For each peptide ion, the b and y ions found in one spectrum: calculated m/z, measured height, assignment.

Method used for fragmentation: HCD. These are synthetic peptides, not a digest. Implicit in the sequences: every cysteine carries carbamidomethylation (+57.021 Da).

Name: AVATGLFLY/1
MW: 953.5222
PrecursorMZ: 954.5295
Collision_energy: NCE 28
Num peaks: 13
171.113 7 b2
182.081 2 y1
242.150 10 b3
295.165 16 y2
343.198 36 b4
400.219 30 b5
513.303 87 b6
555.318 4 y4
612.339 3 y5
660.372 100 b7
713.387 15 y6
773.456 42 b8
784.424 9 y7

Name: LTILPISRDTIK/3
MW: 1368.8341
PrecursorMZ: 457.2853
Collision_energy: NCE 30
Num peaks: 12
147.113 11 y1
215.139 33 b2
328.223 3 b3
361.245 4 y3
465.274 100 y8++
521.816 36 y9++
578.358 15 y10++
628.882 18 y11++
719.405 8 y6
832.489 6 y7
929.541 56 y8
1042.625 5 y9

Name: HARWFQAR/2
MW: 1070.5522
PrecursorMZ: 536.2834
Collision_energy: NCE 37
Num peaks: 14
175.119 100 y1
209.103 38 b2
246.156 17 y2
349.680 5 b5++
365.204 6 b3
413.709 24 b6++
432.235 6 y6++
449.228 6 b7++
467.754 17 y7++
521.283 7 y4
698.352 100 b5
707.362 42 y5
826.411 34 b6
897.448 56 b7